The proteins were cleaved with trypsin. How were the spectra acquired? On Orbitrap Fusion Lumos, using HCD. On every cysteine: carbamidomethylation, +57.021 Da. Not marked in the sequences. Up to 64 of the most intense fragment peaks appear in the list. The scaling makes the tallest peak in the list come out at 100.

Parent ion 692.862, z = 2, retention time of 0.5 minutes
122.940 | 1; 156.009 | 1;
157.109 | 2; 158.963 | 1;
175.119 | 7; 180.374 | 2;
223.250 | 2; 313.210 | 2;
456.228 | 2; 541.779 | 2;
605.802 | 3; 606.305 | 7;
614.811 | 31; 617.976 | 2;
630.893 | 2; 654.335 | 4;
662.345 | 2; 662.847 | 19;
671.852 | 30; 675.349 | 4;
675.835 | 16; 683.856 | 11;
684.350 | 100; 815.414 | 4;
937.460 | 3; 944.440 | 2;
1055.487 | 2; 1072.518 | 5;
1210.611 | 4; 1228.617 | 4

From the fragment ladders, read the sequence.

Precursor (2+) at m/z 692.862: neutral mass 1383.709 Da.

Series: y; read from: C-terminus; start: water plus a proton (19.018):
y1 175.119: +156.101 = R
y? 815.414: +640.295 = residues left unassigned
y? 1072.518: +257.104 = tentatively A + W, or E + Q, order unknown
y? 1228.617: +156.099 = R
Subtracting the last y ion from MH+: 156.10 = R

From a start of one proton (1.007), the b ions read from the N-terminal end:
b2 313.210: +312.203 = maybe R + R
b? 1210.611: +897.401 = residues left unassigned
Last b -> MH+ - H2O (whole peptide): 156.10 = R

So far the sequence reads RR<257.104><640.295>R, with masses in place of the unread parts.

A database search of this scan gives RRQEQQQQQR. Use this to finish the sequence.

The gap of 257.104 is QE, calculated 257.101.
The gap of 640.295 is QQQQQ, calculated 640.293.
Its calculated mass is 1383.708 Da, and the precursor gives 1383.709.

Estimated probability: 0.99
Assignments:
ion	m/z
y1-H2O	157.109
y1	175.119
b2	313.210
b8^2	541.779
b9^2	605.802
y9-NH3^2	606.305
y9^2	614.811
p-H2O^2	683.856
p-NH3^2	684.350
y6	815.414
b7-NH3	937.460
y8-NH3	1055.487
y8	1072.518
b9	1210.611
y9	1228.617